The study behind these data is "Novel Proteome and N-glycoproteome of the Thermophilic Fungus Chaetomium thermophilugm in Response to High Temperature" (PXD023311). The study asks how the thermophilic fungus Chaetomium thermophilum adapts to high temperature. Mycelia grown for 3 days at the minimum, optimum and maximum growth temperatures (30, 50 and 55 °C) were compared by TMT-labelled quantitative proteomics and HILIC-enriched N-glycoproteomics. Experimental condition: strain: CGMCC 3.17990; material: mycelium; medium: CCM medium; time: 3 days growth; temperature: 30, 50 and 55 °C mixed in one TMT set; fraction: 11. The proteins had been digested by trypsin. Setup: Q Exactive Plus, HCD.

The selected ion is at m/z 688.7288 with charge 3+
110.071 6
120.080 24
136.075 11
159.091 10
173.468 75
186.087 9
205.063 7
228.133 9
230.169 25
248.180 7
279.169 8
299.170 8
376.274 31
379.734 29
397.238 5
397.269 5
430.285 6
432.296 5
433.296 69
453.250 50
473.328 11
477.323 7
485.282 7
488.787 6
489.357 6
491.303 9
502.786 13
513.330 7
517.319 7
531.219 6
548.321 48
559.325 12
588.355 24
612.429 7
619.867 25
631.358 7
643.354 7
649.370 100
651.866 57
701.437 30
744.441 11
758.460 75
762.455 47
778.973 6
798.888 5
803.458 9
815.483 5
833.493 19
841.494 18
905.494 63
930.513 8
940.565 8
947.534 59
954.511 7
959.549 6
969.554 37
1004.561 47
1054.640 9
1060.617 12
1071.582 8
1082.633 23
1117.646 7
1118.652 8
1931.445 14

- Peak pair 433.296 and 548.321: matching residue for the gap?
  The residue mass of aspartate (D) is 115.027, which matches the gap of 115.025.

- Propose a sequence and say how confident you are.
  (+229.16)-SLSALGM(+15.99)VINALTDGK(+229.16) [0.99]

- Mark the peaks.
  int(NA)	186.087
int(GM(+15.99))	205.063
int(IN)	228.133
intact tag	230.169
int(INA)	299.170
y1	376.274
b2	430.285
y2	433.296
b3	517.319
y3	548.321
b4	588.355
y4-H2O	631.358
y4	649.370
b5	701.437
y5-H2O	744.441
b6	758.460
y5	762.455
y6-H2O	815.483
y6	833.493
b7-CH4SO	841.494
b7	905.494
y7-NH3	930.513
b8-CH4SO	940.565
y7	947.534
b8	1004.561
y8	1060.617
b9	1117.646
b9 iso1	1118.652

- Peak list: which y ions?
  y1, y2, y3, y4, y5, y6, y7 and y8.

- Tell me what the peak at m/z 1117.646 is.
  The signal at m/z 1117.646 corresponds to b9, namely the first 9 residues (SLSALGMVI), charge 1+.

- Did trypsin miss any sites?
  Missed sites: 0.

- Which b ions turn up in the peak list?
  b2, b3, b4, b5, b6, b7, b8 and b9.